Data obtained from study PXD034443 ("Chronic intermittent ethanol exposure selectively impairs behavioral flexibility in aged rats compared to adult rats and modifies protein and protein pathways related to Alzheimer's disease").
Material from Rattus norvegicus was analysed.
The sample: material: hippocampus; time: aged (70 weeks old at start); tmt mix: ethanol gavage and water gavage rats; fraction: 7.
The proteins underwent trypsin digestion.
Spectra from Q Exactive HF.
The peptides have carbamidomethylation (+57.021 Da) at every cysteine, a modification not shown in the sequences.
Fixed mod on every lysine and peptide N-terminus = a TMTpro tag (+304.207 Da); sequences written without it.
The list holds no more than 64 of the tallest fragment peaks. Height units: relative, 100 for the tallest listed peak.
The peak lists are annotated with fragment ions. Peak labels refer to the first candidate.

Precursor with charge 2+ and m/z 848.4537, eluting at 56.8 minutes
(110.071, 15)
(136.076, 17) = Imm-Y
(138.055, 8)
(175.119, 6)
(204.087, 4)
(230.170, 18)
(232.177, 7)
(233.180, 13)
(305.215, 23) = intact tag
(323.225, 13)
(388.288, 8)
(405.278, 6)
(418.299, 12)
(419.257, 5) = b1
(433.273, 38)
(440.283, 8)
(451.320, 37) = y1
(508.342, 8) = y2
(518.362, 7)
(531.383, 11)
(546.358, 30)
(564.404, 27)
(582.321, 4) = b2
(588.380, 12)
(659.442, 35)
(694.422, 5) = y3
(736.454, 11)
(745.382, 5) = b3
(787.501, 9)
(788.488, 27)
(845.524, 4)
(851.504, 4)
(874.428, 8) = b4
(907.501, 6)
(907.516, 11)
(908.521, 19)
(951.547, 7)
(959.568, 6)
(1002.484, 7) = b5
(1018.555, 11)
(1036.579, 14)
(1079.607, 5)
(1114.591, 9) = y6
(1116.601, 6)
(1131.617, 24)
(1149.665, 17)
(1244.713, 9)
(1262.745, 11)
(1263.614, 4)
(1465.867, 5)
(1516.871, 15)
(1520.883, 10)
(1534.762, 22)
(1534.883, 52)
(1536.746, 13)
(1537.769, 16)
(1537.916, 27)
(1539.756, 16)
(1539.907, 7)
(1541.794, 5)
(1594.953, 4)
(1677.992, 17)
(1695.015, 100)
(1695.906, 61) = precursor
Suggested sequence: NYYEQWGK
Conf.: fairly high
Other contenders: none
Modifications: only the fixed ones | Elemental formula: C67[13C]14H116N14[15N]4O21 | Bond coverage: 7 of 7 | Protein: Heterogeneous nuclear ribonucleoproteins A2/B1 (Hnrnpa2b1, A7VJC2) | Residues: 39-46 | Organism: Rattus norvegicus | Residues the ladder does not order: none